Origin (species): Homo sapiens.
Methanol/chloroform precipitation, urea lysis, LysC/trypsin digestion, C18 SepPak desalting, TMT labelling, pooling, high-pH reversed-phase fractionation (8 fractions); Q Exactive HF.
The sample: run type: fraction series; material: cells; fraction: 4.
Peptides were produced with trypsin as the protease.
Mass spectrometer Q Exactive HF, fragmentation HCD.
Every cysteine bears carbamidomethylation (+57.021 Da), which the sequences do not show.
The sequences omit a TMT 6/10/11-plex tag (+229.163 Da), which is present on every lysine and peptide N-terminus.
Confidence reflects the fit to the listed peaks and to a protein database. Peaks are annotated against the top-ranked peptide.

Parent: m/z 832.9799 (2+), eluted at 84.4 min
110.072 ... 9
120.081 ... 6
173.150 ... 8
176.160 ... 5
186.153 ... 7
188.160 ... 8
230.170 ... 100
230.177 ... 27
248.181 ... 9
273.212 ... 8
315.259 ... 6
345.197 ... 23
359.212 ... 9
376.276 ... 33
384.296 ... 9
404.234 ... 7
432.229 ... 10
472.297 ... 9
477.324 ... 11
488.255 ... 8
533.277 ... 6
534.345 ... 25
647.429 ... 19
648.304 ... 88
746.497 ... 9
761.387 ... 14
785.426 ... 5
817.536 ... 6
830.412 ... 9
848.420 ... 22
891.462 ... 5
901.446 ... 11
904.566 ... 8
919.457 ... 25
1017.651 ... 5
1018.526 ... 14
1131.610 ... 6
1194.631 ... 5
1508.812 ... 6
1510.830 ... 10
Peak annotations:
- tag ion, 230.170
- b1+, 345.197
- y1+, 376.276
- a2+, 404.234
- b2+, 432.229
- y2+, 477.324
- b3+, 533.277
- y3+, 534.345
- y4+, 647.429
- b4+, 648.304
- y5+, 746.497
- b5+, 761.387
- y6+, 817.536
- b6-H2O+, 830.412
- b6+, 848.420
- a7+, 891.462
- b7-H2O+, 901.446
- y7+, 904.566
- b7+, 919.457
- y8+, 1017.651
- b8+, 1018.526
- b9+, 1131.610
Putative IDs:
  DSTDISAVLGTK	99%
PTMs: only the fixed ones
Theoretical neutral mass: 1663.9398 Da
Precursor error: +3.3 ppm
Explained intensity: 75%
Taxon: Homo sapiens
Precursor neutral mass: 1663.945 Da